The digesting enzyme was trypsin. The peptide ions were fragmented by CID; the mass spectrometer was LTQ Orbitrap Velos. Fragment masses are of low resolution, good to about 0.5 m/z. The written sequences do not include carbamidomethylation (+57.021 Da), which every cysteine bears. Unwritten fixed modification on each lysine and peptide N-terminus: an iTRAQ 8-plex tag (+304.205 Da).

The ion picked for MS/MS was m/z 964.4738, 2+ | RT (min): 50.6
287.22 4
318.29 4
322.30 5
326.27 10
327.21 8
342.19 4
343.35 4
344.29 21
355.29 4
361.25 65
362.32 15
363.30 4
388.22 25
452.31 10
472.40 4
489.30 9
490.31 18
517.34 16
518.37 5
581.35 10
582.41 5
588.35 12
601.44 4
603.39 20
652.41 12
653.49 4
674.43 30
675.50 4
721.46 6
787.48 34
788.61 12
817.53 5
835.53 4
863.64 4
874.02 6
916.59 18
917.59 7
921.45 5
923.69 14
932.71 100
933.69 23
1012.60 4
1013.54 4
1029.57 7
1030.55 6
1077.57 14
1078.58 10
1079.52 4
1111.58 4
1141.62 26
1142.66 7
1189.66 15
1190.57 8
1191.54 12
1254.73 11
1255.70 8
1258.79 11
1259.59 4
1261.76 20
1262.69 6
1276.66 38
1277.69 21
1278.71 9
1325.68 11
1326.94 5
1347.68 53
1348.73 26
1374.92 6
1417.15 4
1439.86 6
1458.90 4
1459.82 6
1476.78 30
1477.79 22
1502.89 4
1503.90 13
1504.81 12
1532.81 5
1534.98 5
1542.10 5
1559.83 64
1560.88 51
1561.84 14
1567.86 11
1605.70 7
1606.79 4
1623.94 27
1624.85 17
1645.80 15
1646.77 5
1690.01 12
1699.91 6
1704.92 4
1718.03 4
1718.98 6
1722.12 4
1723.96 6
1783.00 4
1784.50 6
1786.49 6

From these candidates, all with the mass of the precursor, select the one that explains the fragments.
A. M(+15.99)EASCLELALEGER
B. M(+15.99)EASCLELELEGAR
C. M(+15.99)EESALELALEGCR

A, which is M(+15.99)EASCLELALEGER. For the b and y ions, the match counts are 20 for A, 14 for B and 5 for C.

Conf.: very high
Fragment assignments: [(287.22, "y2-17"), (344.29, "y3-17"), (361.25, "y3"), (362.32, "y3 M+1"), (452.31, "b1"), (490.31, "y4"), (581.35, "b2"), (603.39, "y5"), (652.41, "b3"), (653.49, "b3 M+1"), (674.43, "y6"), (675.50, "y6 M+1"), (721.46, "b4-18"), (787.48, "y7"), (788.61, "y7 M+1"), (916.59, "y8"), (917.59, "y8 M+1"), (1029.57, "y9"), (1030.55, "y9 M+1"), (1141.62, "b7"), (1142.66, "b7 M+1"), (1189.66, "y10"), (1190.57, "y10 M+1"), (1254.73, "b8"), (1255.70, "b8 M+1"), (1276.66, "y11"), (1277.69, "y11 M+1"), (1325.68, "b9"), (1347.68, "y12"), (1348.73, "y12 M+1"), (1458.90, "y13-18"), (1459.82, "y13-17"), (1476.78, "y13"), (1477.79, "y13 M+1"), (1567.86, "b11")]